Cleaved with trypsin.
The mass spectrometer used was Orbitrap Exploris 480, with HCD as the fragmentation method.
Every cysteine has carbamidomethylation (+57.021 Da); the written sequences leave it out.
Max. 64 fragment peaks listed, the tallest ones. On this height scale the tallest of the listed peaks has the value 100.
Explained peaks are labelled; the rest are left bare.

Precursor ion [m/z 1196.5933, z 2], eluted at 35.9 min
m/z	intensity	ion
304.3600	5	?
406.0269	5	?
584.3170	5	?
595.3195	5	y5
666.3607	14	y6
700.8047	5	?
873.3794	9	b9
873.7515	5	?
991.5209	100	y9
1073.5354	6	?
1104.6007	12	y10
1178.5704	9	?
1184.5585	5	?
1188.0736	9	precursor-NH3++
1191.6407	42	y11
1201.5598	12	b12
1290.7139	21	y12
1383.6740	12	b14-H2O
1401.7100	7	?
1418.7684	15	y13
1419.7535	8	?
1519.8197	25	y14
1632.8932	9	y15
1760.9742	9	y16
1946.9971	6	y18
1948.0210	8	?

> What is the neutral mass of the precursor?
In daltons, 2391.172, from (m/z − 1.00728) × 2.

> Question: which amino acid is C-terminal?
Arginine (R).

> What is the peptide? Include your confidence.
GEGMAGEQLTQVSIPLDASSVFR
Confidence: very high

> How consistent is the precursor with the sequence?
Theory gives m/z 1196.5943; the error is then -0.8 ppm.

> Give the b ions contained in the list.
b9 and b12.

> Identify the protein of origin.
FrgA protein (frgA, Q1DD83), residues 481 to 503.

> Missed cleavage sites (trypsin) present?
The peptide contains none.